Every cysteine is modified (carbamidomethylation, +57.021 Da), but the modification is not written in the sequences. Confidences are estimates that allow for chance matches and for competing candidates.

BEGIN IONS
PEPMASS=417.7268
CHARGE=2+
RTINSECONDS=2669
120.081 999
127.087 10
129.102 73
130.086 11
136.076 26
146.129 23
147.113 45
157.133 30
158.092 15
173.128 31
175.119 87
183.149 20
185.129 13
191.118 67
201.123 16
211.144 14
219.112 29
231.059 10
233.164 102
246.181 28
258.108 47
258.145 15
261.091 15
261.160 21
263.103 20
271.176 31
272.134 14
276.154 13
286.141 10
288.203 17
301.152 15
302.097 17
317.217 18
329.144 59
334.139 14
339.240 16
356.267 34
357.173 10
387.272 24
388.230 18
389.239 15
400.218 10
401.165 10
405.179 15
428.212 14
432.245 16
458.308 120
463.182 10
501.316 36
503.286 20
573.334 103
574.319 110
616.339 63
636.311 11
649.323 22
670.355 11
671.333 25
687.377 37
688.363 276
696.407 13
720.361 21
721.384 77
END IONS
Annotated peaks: 120.081 -> immonium F | 158.092 -> y1-NH3 | 175.119 -> y1 | 191.118 -> a2 | 219.112 -> b2 | 272.134 -> y2-NH3 | 334.139 -> b3 | 388.230 -> y3 | 501.316 -> y4 | 616.339 -> y5 | 670.355 -> y6-NH3 | 687.377 -> y6
Suggested sequence: FADLVNR
ID confidence: 80%
Next best: FNDAVLR, 10%
Probable second peptide in the scan: FDDALVR (2+, m/z 418.22): 263.103 -> b2 | 387.272 -> y3 | 458.308 -> y4 | 573.334 -> y5 | 688.363 -> y6

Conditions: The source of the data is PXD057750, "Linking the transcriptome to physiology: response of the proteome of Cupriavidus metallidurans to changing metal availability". Taxonomy: Cupriavidus metallidurans CH34. The sample: medium: Tris-buffered mineral salt medium with sodium gluconate. Proteolytic enzyme: trypsin. The instrument in this experiment was Orbitrap Exploris 480; ions were fragmented by HCD.